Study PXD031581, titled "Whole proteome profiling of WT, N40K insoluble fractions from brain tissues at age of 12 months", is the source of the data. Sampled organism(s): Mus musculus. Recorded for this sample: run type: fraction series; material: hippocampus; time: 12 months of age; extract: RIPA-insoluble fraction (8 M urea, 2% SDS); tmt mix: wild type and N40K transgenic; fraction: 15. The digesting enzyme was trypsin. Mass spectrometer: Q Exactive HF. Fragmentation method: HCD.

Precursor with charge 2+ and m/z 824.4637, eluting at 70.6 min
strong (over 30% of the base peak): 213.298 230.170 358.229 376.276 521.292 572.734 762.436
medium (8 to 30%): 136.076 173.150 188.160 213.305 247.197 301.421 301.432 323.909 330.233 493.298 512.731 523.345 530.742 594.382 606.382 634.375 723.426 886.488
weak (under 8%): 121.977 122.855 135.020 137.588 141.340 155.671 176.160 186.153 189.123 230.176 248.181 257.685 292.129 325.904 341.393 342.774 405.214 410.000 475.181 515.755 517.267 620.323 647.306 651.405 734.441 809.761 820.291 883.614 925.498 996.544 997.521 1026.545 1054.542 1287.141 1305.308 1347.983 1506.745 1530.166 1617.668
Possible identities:
  (+229.16)-QYIQYEAFK(+229.16) [99%]
Chemical formula: C73[13C]8H120N14[15N]2O20
Theoretical neutral mass: 1646.9074 Da
Explained intensity: 57%
Cleavages seen: 8 of 8
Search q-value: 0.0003
Protein: Solute carrier family 53 member 1 (Xpr1, Q9Z0U0)
Residues: 18-26
Protein's organism: Mus musculus
Assignments: y1 376.276, y2 523.345, y3 594.382, y4 723.426, y5 886.488, b1 358.229, b2 521.292, b3 634.375, b4 762.436, b5 925.498, b6 1054.542, y6-H2O 996.544, y6-NH3 997.521, a1 330.233, a2 493.298, a3 606.382, a4 734.441, a6 1026.545, internal QY 292.129, internal YIQ 405.214, immonium Y 136.076, intact tag 230.170